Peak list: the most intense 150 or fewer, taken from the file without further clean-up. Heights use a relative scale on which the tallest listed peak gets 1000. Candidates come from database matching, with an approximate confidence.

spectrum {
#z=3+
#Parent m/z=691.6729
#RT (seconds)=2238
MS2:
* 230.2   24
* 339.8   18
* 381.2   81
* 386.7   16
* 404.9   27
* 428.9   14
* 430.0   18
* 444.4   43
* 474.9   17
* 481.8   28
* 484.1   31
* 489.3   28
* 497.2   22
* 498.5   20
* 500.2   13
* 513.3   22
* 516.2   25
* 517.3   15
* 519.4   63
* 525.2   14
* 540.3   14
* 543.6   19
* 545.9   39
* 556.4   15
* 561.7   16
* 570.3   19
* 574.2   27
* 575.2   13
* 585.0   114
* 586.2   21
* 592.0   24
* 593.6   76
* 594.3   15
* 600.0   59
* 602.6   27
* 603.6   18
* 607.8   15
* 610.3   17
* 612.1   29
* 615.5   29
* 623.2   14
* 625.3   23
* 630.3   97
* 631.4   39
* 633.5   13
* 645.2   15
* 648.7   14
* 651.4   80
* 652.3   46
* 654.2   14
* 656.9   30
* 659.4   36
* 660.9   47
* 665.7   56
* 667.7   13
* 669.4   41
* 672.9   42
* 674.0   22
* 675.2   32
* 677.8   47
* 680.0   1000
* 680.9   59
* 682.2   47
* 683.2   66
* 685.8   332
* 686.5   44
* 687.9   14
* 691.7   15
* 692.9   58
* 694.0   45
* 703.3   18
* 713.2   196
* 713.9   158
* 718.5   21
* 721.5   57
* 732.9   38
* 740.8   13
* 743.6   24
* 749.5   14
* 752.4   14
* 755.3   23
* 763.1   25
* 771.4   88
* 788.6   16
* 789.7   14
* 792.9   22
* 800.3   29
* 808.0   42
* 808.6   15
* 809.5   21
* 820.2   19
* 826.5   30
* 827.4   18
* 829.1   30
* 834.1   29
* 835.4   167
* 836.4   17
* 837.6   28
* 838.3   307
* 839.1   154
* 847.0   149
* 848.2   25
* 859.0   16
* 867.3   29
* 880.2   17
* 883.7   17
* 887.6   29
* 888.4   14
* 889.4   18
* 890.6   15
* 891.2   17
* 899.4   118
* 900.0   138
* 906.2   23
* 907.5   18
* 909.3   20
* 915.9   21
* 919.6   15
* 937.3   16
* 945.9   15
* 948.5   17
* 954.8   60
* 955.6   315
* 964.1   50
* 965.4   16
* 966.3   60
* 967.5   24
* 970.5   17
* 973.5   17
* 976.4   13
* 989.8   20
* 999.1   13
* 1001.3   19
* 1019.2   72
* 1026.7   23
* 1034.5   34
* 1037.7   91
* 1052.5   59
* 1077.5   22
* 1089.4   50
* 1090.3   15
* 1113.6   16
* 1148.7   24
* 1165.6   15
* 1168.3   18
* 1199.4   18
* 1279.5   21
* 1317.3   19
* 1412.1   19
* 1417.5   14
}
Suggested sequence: QFKEDSGIMAGTSKPDYAK, almost certain
Elemental formula: C90H141N23O31S | Theoretical neutral mass: 2071.9885 Da | Precursor error: +4.1 ppm | Precursor neutral mass: 2071.997 Da | Residues whose order the peaks leave open: Q1-F2, E4-D5, S6-I8, A10-S13, K14-D16, Y17-K19
Interpreted peaks: 685.8 -> prec-H2O+++, 838.3 -> b(16)-H2O++ or b(16)-NH3++, 713.2 -> y(14)++, 835.4 -> y(16)++, 847.0 -> b(16)++, 899.4 -> y(17)++, 585.0 -> y(11)++, 630.3 -> b(5)-H2O+, 1037.7 -> y(10)+, 381.2 -> y(3)+, 721.5 -> y(6)+

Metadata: Sample from Eubacterium maltosivorans. Experimental condition: material: cells; time: late exponential phase. The digest was prepared with trypsin. Fragment spectra were generated by CID and measured on LTQ Orbitrap. Fragments were measured at unit resolution, so match them within 0.5 m/z.